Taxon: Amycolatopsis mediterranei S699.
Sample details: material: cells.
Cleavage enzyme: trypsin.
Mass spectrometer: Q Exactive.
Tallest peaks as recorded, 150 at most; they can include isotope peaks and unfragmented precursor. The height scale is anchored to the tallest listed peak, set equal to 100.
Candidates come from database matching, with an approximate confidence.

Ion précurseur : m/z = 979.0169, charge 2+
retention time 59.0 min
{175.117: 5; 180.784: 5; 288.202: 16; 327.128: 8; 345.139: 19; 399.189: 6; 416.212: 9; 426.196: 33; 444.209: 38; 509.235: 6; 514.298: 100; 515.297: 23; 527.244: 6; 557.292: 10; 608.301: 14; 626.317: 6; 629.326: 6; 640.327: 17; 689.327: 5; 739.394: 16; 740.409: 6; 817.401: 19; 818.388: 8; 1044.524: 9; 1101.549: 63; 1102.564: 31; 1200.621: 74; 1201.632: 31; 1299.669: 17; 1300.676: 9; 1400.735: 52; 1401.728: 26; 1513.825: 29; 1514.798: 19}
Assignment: AGDTVITVVGNLTSDPELR
Chance of being right: 99%
Precursor error: +1.5 ppm
Bonds covered: 12 of 18
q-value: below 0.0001
Protein: Single-stranded DNA-binding protein (RAM_47675, A0A9R0UKH7)
Taxon: Amycolatopsis mediterranei
Measured neutral mass: 1956.019 Da
Ions assigned: 175.117 = y1, 288.202 = y2, 514.298 = y4, 629.326 = y5, 817.401 = y7, 1044.524 = y9, 1101.549 = y10, 1200.621 = y11, 1299.669 = y12, 1400.735 = y13, 1513.825 = y14, 345.139 = b4, 444.209 = b5, 557.292 = b6, 327.128 = b4-H2O, 426.196 = b5-H2O, 640.327 = b7-H2O, 739.394 = b8-H2O, 416.212 = a5, 515.297 = y4 isotope, 1201.632 = y11 isotope, 1300.676 = y12 isotope, 1401.728 = y13 isotope